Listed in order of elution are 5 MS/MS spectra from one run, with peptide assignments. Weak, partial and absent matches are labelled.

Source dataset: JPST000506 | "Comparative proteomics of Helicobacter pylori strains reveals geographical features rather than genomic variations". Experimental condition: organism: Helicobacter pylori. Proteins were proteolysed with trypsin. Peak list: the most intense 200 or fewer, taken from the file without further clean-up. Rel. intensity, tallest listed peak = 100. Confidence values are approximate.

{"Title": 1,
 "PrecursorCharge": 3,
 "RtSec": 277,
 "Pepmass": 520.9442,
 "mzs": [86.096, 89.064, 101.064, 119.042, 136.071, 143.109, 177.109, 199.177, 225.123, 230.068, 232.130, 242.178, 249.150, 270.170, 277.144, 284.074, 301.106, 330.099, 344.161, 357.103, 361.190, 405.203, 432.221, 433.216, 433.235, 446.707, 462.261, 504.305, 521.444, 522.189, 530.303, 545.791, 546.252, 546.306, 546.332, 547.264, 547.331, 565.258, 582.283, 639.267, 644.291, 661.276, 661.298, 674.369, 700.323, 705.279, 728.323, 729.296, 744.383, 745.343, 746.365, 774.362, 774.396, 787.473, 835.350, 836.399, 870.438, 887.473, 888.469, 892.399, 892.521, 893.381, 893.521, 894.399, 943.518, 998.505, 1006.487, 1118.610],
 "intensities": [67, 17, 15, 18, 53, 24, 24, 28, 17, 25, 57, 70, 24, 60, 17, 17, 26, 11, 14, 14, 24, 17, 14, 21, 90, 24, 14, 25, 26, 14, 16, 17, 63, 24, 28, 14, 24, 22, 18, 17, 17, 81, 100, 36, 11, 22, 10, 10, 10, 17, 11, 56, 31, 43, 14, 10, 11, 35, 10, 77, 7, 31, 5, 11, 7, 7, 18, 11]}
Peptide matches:
1. [Carbamidomethyl]-IVYLQILDNAWR - 70%
2. another sequence or form - 30%
Precursor neutral mass: 1559.811 Da
Fragment matches: 361.19 (y2); 432.22 (y3); 546.25 (y4); 661.30 (y5); 774.40 (y6); 887.47 (y7); 270.17 (b2); 433.24 (b3); 546.33 (b4); 674.37 (b5); 787.47 (b6); 344.16 (y2-NH3); 644.29 (y5-NH3); 870.44 (y7-NH3); 998.51 (y8-NH3); 242.18 (a2); 301.11 (int DNA); 405.20 (int YLQ); 86.10 (imm(L/I)); 547.26 (y4 isotope); 888.47 (y7 isotope)

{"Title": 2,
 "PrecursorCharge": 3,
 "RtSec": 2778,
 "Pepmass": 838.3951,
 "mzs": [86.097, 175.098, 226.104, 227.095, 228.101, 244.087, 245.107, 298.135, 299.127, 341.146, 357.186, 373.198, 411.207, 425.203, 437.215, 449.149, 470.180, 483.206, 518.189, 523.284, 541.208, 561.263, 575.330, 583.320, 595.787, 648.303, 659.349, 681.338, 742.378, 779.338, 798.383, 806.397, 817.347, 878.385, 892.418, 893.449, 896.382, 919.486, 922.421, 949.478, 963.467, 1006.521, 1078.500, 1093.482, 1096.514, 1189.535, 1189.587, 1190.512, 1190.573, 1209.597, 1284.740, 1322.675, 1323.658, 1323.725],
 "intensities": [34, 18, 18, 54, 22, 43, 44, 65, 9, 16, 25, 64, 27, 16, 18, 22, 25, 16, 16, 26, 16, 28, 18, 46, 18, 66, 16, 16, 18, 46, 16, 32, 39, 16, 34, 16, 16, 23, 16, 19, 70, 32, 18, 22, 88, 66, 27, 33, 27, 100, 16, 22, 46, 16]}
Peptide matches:
1. KVLC[Carbamidomethyl]DFDAFLLPEALMSGMPEK selected as M+2 - 99%
Modified residues: carbamidomethylation on C4 | Matched intensity: 47% | Bond coverage: 11 of 21 | From protein: Uncharacterized protein (BIZ48_05480, A0A1Q9J8H5) | Precursor neutral mass: 2512.163 Da (M+2 peak)
Fragment matches: 373.20 (y3); 561.26 (y5); 648.30 (y6); 779.34 (y7); 892.42 (y8); 963.47 (y9); 1189.54 (y11); 878.39 (b7); 949.48 (b8); 1096.51 (b9); 1209.60 (b10); 1322.68 (b11); 1078.50 (b9-H2O); 298.14 (int PEA); 86.10 (imm(L/I)); 1323.66 (b11 isotope)

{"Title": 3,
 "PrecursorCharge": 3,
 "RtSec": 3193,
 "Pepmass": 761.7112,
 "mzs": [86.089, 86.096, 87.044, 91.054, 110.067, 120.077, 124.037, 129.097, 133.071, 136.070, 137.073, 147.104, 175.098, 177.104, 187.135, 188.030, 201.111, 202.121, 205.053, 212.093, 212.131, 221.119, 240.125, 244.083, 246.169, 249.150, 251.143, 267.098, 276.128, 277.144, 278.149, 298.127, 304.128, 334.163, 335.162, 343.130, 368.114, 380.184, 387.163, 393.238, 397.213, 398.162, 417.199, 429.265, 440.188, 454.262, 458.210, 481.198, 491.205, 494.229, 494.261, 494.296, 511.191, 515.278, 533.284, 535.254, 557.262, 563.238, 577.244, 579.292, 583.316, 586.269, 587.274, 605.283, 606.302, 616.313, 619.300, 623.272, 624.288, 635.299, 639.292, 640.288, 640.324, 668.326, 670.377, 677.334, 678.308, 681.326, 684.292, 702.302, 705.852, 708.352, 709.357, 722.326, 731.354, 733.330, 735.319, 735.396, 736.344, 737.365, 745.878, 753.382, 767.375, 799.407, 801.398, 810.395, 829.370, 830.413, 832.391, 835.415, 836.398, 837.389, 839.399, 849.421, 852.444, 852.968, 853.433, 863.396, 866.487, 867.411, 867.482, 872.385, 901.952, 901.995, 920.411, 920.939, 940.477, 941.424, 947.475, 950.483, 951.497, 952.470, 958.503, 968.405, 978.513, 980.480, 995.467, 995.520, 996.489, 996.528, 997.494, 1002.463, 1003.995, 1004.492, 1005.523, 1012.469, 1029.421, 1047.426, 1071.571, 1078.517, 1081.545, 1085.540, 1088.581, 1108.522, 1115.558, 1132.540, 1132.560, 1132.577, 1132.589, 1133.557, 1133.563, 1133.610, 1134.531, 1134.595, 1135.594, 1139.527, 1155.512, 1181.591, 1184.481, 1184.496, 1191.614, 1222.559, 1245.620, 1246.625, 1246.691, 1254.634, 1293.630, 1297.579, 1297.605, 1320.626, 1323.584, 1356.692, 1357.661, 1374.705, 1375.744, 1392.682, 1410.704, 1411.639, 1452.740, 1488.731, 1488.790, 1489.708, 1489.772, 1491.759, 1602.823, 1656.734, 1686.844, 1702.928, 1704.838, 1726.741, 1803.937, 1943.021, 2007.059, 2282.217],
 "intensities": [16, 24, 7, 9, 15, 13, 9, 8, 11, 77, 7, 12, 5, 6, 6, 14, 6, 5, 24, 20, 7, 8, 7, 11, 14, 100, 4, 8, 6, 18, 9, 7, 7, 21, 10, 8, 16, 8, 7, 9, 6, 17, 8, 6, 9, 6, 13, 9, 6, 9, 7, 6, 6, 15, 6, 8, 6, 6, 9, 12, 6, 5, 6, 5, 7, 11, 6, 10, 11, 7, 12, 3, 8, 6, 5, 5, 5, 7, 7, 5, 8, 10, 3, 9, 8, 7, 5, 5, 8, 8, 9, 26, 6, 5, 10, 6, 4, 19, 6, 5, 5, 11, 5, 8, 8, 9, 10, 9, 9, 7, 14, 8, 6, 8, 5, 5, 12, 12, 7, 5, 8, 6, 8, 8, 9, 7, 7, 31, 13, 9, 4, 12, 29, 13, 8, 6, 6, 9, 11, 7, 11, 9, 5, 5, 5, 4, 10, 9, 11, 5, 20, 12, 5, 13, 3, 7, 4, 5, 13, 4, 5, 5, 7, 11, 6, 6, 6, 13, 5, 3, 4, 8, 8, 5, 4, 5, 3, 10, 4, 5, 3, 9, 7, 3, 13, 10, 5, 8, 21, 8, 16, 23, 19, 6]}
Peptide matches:
1. LYGM[Oxidation]VTLDQ[Deamidated]IHEIMQTFVK - 45%
2. LYGM[Oxidation]VTLDQIHEIMQ[Deamidated]TFVK - 20%
3. another sequence or form - 35%
Same sequence; the site is what is uncertain.
Precursor neutral mass: 2282.112 Da
Fragment matches under the best match: 393.24 (y3); 494.30 (y4); 753.38 (y6); 866.49 (y7); 995.52 (y8); 1132.58 (y9); 1245.62 (y10); 1374.71 (y11); 1489.71 (y12); 1602.82 (y13); 852.44 (y14(2+)); 902.00 (y15(2+)); 2007.06 (y17); 1004.00 (y17(2+)); 1085.54 (y18(2+)); 277.14 (b2); 334.16 (b3); 481.20 (b4); 681.33 (b6); 735.40 (y6-H2O); 736.34 (y6-NH3); 849.42 (y7-NH3); 978.51 (y8-NH3); 1115.56 (y9-NH3); 1356.69 (y11-H2O); 1357.66 (y11-NH3); 1686.84 (y14-NH3); 995.47 (y17-NH3(2+)); 1133.56 (b10-H2O); 1134.53 (b10-NH3); 249.15 (a2); 304.13 (int GM[Oxidation]V); 86.10 (imm(L/I)); 335.16 (b3 isotope); 996.53 (y8 isotope); 1004.49 (y17(2+) isotope)

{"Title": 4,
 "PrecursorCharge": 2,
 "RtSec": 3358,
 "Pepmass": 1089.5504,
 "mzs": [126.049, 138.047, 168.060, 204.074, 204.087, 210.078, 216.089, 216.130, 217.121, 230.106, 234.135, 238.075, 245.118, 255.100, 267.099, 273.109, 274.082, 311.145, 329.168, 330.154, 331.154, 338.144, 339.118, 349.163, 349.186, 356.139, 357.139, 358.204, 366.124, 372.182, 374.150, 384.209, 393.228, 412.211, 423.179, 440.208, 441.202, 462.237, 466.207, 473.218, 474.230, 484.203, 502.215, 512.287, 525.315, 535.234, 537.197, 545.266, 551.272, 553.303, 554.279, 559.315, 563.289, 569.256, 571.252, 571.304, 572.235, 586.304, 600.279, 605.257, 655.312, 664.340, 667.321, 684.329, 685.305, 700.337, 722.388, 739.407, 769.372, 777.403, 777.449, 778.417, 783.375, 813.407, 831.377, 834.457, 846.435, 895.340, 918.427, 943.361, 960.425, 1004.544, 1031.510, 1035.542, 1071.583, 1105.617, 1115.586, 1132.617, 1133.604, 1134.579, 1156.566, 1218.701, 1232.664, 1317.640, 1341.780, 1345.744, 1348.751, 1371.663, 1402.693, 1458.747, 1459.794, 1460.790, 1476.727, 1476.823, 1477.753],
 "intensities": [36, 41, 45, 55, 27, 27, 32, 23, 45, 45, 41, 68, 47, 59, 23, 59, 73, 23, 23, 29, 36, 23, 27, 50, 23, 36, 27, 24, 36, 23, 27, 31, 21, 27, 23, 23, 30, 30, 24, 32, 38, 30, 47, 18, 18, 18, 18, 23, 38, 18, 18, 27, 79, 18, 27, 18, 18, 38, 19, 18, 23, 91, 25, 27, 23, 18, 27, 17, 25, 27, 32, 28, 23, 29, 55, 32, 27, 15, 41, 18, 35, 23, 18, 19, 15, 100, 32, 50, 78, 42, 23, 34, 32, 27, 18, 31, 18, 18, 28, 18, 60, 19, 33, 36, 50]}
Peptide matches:
1. [Carbamidomethyl]-NTTQSLEEITNIITTIDSK - 75%
2. another sequence or form - 25%
Precursor neutral mass: 2177.086 Da
Fragment matches: 234.14 (y2); 349.16 (y3); 462.24 (y4); 563.29 (y5); 664.34 (y6); 777.45 (y7); 1004.54 (y9); 1105.62 (y10); 553.30 (y10(2+)); 1218.70 (y11); 1476.82 (y13); 273.11 (b2); 374.15 (b3); 502.22 (b4); 831.38 (b7); 960.43 (b8); 216.13 (y2-H2O); 217.12 (y2-NH3); 331.15 (y3-H2O); 545.27 (y5-H2O); 1458.75 (y13-H2O); 1459.79 (y13-NH3); 255.10 (b2-H2O); 356.14 (b3-H2O); 484.20 (b4-H2O); 571.25 (b5-H2O); 572.24 (b5-NH3); 684.33 (b6-H2O); 685.31 (b6-NH3); 943.36 (b8-NH3); 1156.57 (b10-H2O); 245.12 (a2); 474.23 (a4); 473.22 (int EEIT); 1460.79 (y13-NH3 isotope)

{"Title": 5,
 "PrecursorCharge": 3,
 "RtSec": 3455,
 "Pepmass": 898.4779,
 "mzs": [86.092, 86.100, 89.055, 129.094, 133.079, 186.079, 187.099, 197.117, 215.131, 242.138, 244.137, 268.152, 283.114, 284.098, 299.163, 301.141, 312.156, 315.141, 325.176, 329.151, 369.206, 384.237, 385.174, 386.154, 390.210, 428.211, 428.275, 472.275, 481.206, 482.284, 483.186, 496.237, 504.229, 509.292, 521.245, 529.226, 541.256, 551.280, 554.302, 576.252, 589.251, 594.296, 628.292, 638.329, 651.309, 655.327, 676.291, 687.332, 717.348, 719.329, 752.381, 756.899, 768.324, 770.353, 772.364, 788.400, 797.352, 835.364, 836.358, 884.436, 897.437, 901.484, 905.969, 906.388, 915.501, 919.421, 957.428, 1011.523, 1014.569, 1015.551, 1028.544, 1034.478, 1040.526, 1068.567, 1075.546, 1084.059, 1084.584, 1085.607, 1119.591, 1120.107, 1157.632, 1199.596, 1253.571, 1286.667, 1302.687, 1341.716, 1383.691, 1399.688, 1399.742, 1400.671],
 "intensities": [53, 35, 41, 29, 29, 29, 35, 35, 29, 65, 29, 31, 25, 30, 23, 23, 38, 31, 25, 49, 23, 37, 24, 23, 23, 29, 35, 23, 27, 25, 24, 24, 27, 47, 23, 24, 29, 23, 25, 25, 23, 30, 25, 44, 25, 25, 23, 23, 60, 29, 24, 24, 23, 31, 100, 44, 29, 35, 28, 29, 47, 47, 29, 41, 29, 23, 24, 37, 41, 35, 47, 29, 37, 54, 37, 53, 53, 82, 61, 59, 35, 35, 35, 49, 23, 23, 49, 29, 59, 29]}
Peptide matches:
1. LTAGLAGADLANIINEAALLAGRN[Deamidated]NQK - 45%
2. LTAGLAGADLANIINEAALLAGRNNQ[Deamidated]K - 30%
3. LTAGLAGADLANIINEAALLAGRNN[Deamidated]QK - 20%
Same sequence; the site is what is uncertain.
From protein: ATP-dependent zinc metalloprotease FtsH (ftsH, P71408) | Precursor neutral mass: 2692.412 Da
Fragment matches under the best match: 504.23 (y4); 717.35 (y6); 788.40 (y7); 901.48 (y8); 1014.57 (y9); 1085.61 (y10); 1399.74 (y13); 756.90 (y14(2+)); 905.97 (y17(2+)); 1084.06 (y21(2+)); 1119.59 (y22(2+)); 215.13 (b2); 1068.57 (b12); 884.44 (y8-NH3); 1011.52 (y19-NH3(2+)); 1075.55 (y21-NH3(2+)); 325.18 (b4-H2O); 509.29 (b6-H2O); 752.38 (b9-H2O); 329.15 (int GRN[Deamidated]); 428.21 (int INEA); 1120.11 (y22(2+) isotope)